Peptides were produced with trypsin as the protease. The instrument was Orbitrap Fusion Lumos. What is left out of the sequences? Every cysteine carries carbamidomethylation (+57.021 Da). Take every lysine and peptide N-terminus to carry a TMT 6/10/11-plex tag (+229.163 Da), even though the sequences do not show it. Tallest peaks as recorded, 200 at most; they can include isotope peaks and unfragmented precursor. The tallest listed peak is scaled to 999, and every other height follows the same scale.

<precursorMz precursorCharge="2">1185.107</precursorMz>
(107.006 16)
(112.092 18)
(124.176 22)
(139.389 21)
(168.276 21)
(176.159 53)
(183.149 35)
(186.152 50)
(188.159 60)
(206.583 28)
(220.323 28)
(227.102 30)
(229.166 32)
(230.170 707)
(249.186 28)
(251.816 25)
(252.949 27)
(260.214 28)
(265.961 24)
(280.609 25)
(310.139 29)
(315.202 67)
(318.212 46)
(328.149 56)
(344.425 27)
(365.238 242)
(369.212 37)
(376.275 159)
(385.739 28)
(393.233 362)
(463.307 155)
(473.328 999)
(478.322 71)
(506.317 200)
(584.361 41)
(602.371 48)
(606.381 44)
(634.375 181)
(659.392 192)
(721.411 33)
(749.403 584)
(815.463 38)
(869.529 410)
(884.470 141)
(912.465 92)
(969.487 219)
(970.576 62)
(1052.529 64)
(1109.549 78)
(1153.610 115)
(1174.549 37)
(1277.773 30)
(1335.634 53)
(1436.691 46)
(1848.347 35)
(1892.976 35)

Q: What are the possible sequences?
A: YLQDYGM(+15.99)GPETPLGEPK (prob. 99%)

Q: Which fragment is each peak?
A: 227.102 is int PE; 230.170 is whole tag; 310.139 is int PET-H2O; 328.149 is int PET; 365.238 is a1; 369.212 is int TPLG; 376.275 is y1; 393.233 is b1; 473.328 is y2; 478.322 is a2; 506.317 is b2; 584.361 is y3-H2O; 602.371 is y3; 606.381 is a3; 634.375 is b3; 659.392 is y4; 721.411 is a4; 749.403 is b4; 869.529 is y6; 884.470 is a5; 912.465 is b5; 969.487 is b6; 970.576 is y7; 1052.529 is b7-CH4SO; 1109.549 is b8-CH4SO; 1335.634 is b10-CH4SO; 1436.691 is b11-CH4SO

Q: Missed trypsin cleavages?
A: Missed sites: 0.

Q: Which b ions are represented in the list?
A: b1, b2, b3, b4, b5 and b6.

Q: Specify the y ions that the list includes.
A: y1, y2, y3, y4, y6 and y7.